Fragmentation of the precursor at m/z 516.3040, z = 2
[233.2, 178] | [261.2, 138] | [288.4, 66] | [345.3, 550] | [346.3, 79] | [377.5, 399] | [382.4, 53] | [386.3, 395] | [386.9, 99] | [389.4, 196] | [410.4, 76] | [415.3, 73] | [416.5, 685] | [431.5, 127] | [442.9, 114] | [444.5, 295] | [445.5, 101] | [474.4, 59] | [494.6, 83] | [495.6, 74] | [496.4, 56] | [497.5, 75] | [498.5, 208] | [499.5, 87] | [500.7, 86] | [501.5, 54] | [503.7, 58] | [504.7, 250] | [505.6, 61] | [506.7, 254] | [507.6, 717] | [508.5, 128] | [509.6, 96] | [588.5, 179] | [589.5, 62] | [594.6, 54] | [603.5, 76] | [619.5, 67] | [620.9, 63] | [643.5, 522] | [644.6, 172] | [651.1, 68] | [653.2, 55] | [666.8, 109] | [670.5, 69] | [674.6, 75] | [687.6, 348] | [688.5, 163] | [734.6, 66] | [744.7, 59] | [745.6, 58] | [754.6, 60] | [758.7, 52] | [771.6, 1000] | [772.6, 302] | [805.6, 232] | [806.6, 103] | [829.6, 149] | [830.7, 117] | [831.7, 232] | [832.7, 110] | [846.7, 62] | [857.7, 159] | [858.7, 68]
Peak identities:
| m/z | ion |
|---|---|
| 288.4 | y2+ |
| 345.3 | y3+ |
| 444.5 | y4+ |
| 643.5 | y6+ |
| 771.6 | y7+ |
| 386.3 | y7++ |
| 442.9 | y8++ |
| 261.2 | b2+ |
| 389.4 | b3+ |
| 588.5 | b5+ |
| 687.6 | b6+ |
| 744.7 | b7+ |
| 857.7 | b8+ |
| 497.5 | y5-H2O+ |
| 498.5 | y5-NH3+ |
| 754.6 | y7-NH3+ |
| 670.5 | b6-NH3+ |
| 829.6 | a8+ |
| 507.6 | precursor-H2O++ |
| 445.5 | y4+ 13C |
| 499.5 | y5-NH3+ 13C |
| 589.5 | b5+ 13C |
| 644.6 | y6+ 13C |
| 688.5 | b6+ 13C |
| 772.6 | y7+ 13C |
| 858.7 | b8+ 13C |
Hits:
- FIQQAVGLR, probability 99%
Chemical formula: C47H78N14O12; Share of listed intensity explained: 57%; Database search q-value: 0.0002; Measured neutral mass: 1030.593 Da; Order not shown by the fragments: Q4-A5

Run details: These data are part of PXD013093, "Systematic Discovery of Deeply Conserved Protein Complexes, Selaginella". Material from Selaginella moellendorffii was analysed. Conditions of this sample: run type: fraction series; material: green tissue; extract: native protein extract, size exclusion chromatography; fraction: SEC fraction 20. Digestion: trypsin. Instrument for these spectra: Orbitrap Fusion Lumos. Fragments were measured at unit resolution, so match them within 0.5 m/z.